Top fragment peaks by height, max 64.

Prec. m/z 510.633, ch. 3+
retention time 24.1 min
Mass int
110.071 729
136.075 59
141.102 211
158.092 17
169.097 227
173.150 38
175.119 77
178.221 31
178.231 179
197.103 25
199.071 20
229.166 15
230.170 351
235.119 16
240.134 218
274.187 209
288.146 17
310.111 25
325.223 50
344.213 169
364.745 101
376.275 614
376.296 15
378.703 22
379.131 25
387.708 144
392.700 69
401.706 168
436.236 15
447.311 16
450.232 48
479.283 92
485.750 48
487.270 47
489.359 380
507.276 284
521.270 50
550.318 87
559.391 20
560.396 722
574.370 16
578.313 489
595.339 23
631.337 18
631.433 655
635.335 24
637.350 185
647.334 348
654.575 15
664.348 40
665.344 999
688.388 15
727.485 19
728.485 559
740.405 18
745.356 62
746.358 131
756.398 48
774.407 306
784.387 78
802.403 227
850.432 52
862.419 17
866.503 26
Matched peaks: 376.275 (y1) | 489.359 (y2) | 560.396 (y3) | 631.433 (y4) | 728.485 (y5) | 364.745 (y5++) | 344.213 (b1) | 507.276 (b2) | 578.313 (b3) | 665.344 (b4) | 802.403 (b5) | 401.706 (b5++) | 450.232 (b6++) | 485.750 (b7++) | 521.270 (b8++) | 647.334 (b4-H2O) | 784.387 (b5-H2O) | 392.700 (b5-H2O++) | 479.283 (a2) | 550.318 (a3) | 637.350 (a4) | 774.407 (a5) | 141.102 (int. PA-CO) | 169.097 (int. PA) | 235.119 (int. HP) | 240.134 (int. PAA) | 110.071 (imm H) | 136.075 (imm Y) | 230.170 (whole tag)
Top hit: [+229.1629]-NYASHPAAIK[+229.1629] (confidence 99%)
PTMs: a TMT 6/10/11-plex tag on the N-terminus and a TMT 6/10/11-plex tag on K10; Chemical formula: C64[13C]8H114N16[15N]2O18; Calculated mass: 1528.8768 Da; Matched intensity: 85%; Cleavages seen: 9 of 9; Protein match: TMDC IV protein (Adam6, P70535); Order not shown by the fragments: none

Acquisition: The biological material was derived from Rattus norvegicus. For digestion, trypsin was used. Run on Q Exactive, fragmented with HCD.